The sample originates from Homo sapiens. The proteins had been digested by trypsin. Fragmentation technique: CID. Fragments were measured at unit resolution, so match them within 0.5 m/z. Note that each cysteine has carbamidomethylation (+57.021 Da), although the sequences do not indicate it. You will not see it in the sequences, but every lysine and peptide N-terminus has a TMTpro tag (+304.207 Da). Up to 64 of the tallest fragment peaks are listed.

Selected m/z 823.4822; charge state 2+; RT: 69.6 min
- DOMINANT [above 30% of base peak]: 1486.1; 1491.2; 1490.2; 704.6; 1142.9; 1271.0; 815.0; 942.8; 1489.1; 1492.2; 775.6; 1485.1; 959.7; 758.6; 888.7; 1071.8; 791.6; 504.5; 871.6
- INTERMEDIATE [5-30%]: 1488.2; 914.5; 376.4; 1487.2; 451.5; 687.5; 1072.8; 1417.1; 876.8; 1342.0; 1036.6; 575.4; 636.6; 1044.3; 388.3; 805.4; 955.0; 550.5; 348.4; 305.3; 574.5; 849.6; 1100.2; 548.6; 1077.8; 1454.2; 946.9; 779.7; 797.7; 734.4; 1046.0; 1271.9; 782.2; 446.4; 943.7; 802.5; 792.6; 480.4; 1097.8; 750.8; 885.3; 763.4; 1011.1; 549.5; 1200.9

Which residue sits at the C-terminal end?
That is arginine (R).

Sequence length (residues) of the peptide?
It has 13 residues.

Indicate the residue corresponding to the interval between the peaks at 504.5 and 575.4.
The difference is 70.9, which corresponds to alanine (A), residue mass 71.0.

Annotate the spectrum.
y4 446.4
y5 574.5
y7 758.6
y8 871.6
y9 942.8
y10 1071.8
y11 1142.9
y12 1271.0
b1 376.4
b2 504.5
b3 575.4
b4 704.6
b5 775.6
b6 888.7
b7 959.7
b8 1072.8
b9 1200.9
b10 1271.9
a1 348.4
y6 or b4-NH3 687.5
y9 isotope 943.7

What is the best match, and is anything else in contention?
AQAEALALQASLR
Posterior probability: 0.99
Competing matches: n/a